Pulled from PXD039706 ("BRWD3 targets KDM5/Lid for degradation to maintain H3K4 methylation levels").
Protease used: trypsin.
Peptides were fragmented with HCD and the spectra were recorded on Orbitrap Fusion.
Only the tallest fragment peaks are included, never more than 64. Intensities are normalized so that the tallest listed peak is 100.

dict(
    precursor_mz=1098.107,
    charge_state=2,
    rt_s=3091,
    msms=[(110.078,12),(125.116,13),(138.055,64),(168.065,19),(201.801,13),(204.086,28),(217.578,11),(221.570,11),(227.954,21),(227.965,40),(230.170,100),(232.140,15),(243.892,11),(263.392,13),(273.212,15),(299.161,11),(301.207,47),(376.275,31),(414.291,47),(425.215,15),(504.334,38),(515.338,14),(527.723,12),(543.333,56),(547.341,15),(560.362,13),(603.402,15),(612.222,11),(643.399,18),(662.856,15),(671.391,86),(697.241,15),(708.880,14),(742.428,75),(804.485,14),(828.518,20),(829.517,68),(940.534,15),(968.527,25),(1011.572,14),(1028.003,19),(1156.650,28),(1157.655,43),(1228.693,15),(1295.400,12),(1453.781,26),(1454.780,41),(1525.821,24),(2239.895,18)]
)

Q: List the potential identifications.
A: (tmt)-AIEQAPEAPAANAEVQK(tmt), almost certain

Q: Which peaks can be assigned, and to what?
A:
whole tag	230.170
b4	671.391
b5	742.428
b3	543.333
b1	301.207
b2	414.291
y12 isotope	1454.780
y2	504.334
y1	376.275
y9	1156.650
y12	1453.781
b7	968.527
a4	643.399
y3	603.402
a7	940.534
a1	273.212
int PAANA	425.215
a3	515.338

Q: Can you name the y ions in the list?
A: y1, y2, y3, y9 and y12.

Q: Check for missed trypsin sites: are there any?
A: It has none.